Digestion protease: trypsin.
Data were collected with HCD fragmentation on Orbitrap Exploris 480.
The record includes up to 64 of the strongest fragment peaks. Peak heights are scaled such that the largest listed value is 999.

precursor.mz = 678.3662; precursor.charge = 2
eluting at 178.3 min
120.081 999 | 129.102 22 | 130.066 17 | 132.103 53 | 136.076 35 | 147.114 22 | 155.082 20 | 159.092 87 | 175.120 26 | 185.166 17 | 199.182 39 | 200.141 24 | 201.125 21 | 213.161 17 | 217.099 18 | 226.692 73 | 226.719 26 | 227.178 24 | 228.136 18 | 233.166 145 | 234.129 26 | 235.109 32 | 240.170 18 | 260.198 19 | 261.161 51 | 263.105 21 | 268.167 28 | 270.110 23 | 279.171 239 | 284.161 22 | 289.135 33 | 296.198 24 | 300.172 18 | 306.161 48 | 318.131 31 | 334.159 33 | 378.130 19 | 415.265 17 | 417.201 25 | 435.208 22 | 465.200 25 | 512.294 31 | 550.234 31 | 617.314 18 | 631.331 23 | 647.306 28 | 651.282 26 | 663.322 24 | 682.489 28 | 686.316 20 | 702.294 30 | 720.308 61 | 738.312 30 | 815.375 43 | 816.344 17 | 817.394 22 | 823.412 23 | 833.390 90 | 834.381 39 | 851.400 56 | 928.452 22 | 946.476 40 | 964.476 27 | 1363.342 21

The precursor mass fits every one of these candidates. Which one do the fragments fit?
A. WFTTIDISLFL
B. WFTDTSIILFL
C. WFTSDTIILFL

Candidate B. Matched b and y ions per candidate: 5 for A, 9 for B and 7 for C.

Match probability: 99%
Fragment matches:
mz,ion
132.103,y(1)
279.171,y(2)
334.159,b(2)
435.208,b(3)
550.234,b(4)
651.282,b(5)
738.312,b(6)
851.400,b(7)
964.476,b(8)
261.161,y(2)-H2O
417.201,b(3)-H2O
720.308,b(6)-H2O
833.390,b(7)-H2O
946.476,b(8)-H2O
306.161,a(2)
199.182,II-CO internal
201.125,SI internal
227.178,II internal
318.131,TDT internal
465.200,FTDT internal
120.081,F immonium
159.092,W immonium